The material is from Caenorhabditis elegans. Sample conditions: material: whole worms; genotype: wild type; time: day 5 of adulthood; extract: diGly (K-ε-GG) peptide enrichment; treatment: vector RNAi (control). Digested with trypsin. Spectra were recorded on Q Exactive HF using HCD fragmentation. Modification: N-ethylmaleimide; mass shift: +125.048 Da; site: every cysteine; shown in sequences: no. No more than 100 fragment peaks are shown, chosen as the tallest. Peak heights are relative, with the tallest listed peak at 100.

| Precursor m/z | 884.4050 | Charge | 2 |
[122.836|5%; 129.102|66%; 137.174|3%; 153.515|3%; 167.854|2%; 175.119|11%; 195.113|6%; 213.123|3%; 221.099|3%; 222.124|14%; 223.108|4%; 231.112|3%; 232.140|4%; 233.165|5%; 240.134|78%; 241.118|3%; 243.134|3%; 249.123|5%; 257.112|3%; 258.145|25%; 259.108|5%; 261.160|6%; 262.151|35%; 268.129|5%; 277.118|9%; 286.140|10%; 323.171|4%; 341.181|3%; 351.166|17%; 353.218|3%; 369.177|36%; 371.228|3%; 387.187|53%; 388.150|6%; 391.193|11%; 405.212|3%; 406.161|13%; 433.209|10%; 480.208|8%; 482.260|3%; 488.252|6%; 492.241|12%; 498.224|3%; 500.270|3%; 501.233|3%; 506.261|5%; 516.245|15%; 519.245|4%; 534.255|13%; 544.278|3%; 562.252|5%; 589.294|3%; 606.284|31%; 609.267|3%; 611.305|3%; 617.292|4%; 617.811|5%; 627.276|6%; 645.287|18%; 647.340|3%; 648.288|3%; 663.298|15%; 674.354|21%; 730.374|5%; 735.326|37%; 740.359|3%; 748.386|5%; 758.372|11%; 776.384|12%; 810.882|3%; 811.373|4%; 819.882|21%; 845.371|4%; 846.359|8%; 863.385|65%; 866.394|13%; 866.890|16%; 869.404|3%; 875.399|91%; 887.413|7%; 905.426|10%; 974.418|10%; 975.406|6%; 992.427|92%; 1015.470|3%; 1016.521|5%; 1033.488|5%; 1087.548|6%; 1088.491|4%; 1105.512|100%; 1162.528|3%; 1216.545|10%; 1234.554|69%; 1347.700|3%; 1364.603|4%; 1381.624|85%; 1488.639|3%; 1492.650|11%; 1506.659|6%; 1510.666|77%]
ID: EKEFELEQENTESR
Posterior probability: 99%
Elemental formula: C73H114N20O31
Calculated mass: 1766.7959 Da
Precursor mass error: -0.2 ppm
Bond coverage: 13 of 13
Cleavage: one end was not made by the enzyme
Order taken from the database: none
Fragment matches: 175.12 = y1+ | 240.13 = b2-H2O+ | 241.12 = b2-NH3+ | 243.13 = internal EL | 249.12 = internal EF-CO | 258.15 = b2+ | 259.11 = internal EF-H2O | 262.15 = y2+ | 277.12 = internal EF | 369.18 = b3-H2O+ | 387.19 = b3+ | 388.15 = internal EFE-H2O | 391.19 = y3+ | 405.21 = internal KEF | 406.16 = internal EFE | 492.24 = y4+ | 506.26 = a4+ | 516.25 = b4-H2O+ | 519.25 = internal EFEL | 534.26 = b4+ | 606.28 = y5+ | 609.27 = y10-NH3++ | 645.29 = b5-H2O+ | 663.30 = b5+ | 735.33 = y6+ | 748.39 = a6+ | 758.37 = b6-H2O+ | 776.38 = b6+ | 810.88 = y13-H2O++ | 811.37 = y13-NH3++ | 819.88 = y13++ | 845.37 = y7-H2O+ | 846.36 = y7-NH3+ | 863.39 = y7+ | 875.40 = prec-H2O++ | 887.41 = b7-H2O+ | 905.43 = b7+ | 974.42 = y8-H2O+ | 975.41 = y8-NH3+ | 992.43 = y8+ | 1015.47 = b8-H2O+ | 1033.49 = b8+ | 1088.49 = y9-NH3+ | 1105.51 = y9+ | 1162.53 = b9+ | 1216.55 = y10-H2O+ | 1234.55 = y10+ | 1364.60 = y11-NH3+ | 1381.62 = y11+ | 1488.64 = b12-H2O+ | 1492.65 = y12-H2O+ | 1506.66 = b12+ | 1510.67 = y12+